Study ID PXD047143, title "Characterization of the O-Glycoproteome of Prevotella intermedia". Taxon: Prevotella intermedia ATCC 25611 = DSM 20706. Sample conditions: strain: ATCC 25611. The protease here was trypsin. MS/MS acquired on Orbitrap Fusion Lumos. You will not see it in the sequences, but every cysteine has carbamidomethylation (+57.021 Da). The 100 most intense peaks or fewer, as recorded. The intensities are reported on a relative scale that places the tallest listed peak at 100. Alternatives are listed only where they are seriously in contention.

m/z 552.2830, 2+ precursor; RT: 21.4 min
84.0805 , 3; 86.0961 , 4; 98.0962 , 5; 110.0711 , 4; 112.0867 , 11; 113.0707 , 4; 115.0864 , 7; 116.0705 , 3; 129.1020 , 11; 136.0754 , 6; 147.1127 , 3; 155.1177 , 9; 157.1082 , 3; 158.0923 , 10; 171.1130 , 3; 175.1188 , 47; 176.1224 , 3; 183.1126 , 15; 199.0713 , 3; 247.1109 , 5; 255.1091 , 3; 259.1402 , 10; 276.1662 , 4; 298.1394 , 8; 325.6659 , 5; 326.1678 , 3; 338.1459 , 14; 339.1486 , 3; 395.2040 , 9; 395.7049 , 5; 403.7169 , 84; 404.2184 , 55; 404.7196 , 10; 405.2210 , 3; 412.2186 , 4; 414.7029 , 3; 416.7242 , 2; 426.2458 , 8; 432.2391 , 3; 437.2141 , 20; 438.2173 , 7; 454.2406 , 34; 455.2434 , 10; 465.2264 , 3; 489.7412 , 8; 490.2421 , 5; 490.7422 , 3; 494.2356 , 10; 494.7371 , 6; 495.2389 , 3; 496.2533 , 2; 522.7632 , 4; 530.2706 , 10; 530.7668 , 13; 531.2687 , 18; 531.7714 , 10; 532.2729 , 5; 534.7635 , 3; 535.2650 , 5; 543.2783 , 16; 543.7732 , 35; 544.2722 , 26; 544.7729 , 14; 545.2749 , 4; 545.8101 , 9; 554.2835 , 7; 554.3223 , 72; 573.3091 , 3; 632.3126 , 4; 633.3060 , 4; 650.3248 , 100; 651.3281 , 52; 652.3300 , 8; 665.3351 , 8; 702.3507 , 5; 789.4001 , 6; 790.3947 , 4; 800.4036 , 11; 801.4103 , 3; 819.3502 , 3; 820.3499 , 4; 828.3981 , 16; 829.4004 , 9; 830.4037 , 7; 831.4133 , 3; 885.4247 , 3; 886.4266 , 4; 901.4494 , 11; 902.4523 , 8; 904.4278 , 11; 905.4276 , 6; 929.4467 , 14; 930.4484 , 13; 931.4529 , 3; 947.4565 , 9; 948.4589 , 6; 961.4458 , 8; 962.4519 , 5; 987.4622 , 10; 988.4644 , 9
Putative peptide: [+26.0157]-VGDRPGGYTR - probable
Mods: an acetaldehyde adduct on the N-terminus
Monoisotopic mass: 1102.5520 Da
Backbone bonds with an ion: 8 of 9
From protein: Large ribosomal subunit protein bL17 (rplQ, A0A2D3L617)
Protein positions: 87-96
Species: Prevotella intermedia
Order not shown by the fragments: P5-G6
Explained peaks: 98.0962 a1+, 112.0867 immonium R-NH3, 136.0754 immonium Y, 155.1177 a2+, 157.1082 y1-H2O+, 158.0923 y1-NH3+, 175.1188 y1+, 176.1224 y1+ isotope, 183.1126 b2+, 259.1402 y2-NH3+, 276.1662 y2+, 298.1394 b3+, 325.6659 y6++, 326.1678 y6++ isotope, 395.2040 y7-NH3++, 395.7049 y7-NH3++ isotope, 403.7169 y7++, 404.2184 y7++ isotope, 404.7196 y7++ 2nd isotope, 405.2210 y7++ 3rd isotope, 414.7029 b8++, 426.2458 a4+, 437.2141 b4-NH3+, 438.2173 b4-NH3+ isotope, 454.2406 b4+, 455.2434 b4+ isotope, 465.2264 b9++, 489.7412 y9++, 490.2421 y9++ isotope, 490.7422 y9++ 2nd isotope, 496.2533 y4+, 535.2650 y5-H2O+, 543.2783 parent-H2O++, 543.7732 parent-NH3++, 544.2722 parent-NH3++ isotope, 544.7729 parent-NH3++ 2nd isotope, 545.2749 parent-NH3++ 3rd isotope, 632.3126 y6-H2O+, 650.3248 y6+, 651.3281 y6+ isotope, 652.3300 y6+ 2nd isotope, 665.3351 b7+, 789.4001 y7-NH3+, 800.4036 a8+, 801.4103 a8+ isotope, 828.3981 b8+, 829.4004 b8+ isotope, 830.4037 b8+ 2nd isotope, 831.4133 b8+ 3rd isotope, 901.4494 a9+, 902.4523 a9+ isotope, 904.4278 y8-NH3+, 905.4276 y8-NH3+ isotope, 929.4467 b9+, 930.4484 b9+ isotope, 931.4529 b9+ 2nd isotope, 961.4458 y9-NH3+, 962.4519 y9-NH3+ isotope